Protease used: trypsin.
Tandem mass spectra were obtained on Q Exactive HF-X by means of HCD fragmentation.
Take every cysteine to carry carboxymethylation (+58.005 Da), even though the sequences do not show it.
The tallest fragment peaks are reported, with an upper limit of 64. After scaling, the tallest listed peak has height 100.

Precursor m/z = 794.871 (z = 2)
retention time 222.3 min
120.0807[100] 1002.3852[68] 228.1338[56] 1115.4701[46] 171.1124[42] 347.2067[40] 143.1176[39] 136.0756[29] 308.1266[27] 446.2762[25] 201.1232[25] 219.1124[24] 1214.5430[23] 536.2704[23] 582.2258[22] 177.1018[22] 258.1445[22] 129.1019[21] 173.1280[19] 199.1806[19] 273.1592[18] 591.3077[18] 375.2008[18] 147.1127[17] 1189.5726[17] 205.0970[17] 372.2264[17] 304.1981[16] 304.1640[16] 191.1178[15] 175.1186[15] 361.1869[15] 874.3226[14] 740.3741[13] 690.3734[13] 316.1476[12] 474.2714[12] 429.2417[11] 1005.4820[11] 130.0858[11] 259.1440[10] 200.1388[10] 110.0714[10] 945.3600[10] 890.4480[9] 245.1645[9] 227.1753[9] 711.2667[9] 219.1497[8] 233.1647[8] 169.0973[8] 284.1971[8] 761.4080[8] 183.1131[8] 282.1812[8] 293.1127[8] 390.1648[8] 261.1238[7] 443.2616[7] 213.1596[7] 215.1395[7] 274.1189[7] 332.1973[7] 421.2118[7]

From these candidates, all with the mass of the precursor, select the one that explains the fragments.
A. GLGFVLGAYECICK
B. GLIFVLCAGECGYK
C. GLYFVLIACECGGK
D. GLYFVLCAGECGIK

Option A.

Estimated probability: 99%
Ion assignments: immonium F (120.0807); y1-H2O (129.1019); y1-NH3 (130.0858); immonium Y (136.0756); a2 (143.1176); y1 (147.1127); b2 (171.1124); internal GF-CO (177.1018); a3 (200.1388); internal GF (205.0970); internal VL (213.1596); b3 (228.1338); internal YE (293.1127); internal GFV (304.1640); y2 (308.1266); a4 (347.2067); b4 (375.2008); y3 (421.2118); a5 (446.2762); b5 (474.2714); y4 (582.2258); y5 (711.2667); y6 (874.3226); y7 (945.3600); y8 (1002.3852); y9 (1115.4701); y10 (1214.5430)